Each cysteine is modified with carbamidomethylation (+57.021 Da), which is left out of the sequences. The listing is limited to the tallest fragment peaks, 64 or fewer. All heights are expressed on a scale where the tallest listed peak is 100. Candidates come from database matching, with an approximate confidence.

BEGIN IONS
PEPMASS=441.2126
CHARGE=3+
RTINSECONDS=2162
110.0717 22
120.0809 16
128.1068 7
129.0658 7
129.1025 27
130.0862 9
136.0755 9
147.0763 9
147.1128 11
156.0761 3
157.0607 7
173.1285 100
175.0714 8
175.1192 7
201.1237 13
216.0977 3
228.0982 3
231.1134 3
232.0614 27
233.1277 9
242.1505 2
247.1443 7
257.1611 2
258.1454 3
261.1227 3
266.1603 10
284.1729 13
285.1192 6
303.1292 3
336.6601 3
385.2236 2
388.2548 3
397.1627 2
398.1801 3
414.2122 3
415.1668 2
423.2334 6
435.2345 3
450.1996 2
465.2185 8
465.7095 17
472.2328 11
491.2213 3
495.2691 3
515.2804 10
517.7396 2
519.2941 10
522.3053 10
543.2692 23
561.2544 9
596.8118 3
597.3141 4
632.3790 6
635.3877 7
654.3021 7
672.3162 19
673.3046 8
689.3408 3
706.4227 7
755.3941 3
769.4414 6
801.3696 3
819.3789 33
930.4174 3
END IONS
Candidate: SLSSQFEAGMHK, 99%
Chemical formula: C56H88N16O19S
Precursor error: +2.1 ppm
Intensity explained: 69%
Taxon: Homo sapiens
Observed mass: 1320.616 Da
Matched peaks: 147.1128 y1; 284.1729 y2; 472.2328 y4; 543.2692 y5; 672.3162 y6; 336.6601 y6++; 819.3789 y7; 517.7396 y9++; 561.2544 y10++; 201.1237 b2; 129.1025 y1-H2O; 130.0862 y1-NH3; 266.1603 y2-H2O; 398.1801 y3-NH3; 654.3021 y6-H2O; 801.3696 y7-H2O; 930.4174 y8-NH3; 465.2185 y8-H2O++; 465.7095 y8-NH3++; 173.1285 a2; 129.0658 int. AG; 147.0763 int. SS-CO; 157.0607 int. SS-H2O; 175.0714 int. SS; 216.0977 int. SQ; 285.1192 int. SSQ-H2O; 303.1292 int. SSQ; 397.1627 int. AGMH; 450.1996 int. SSQF; 110.0717 imm(H); 120.0809 imm(F)

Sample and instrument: The sample under study is from Homo sapiens. Fragmentation by HCD.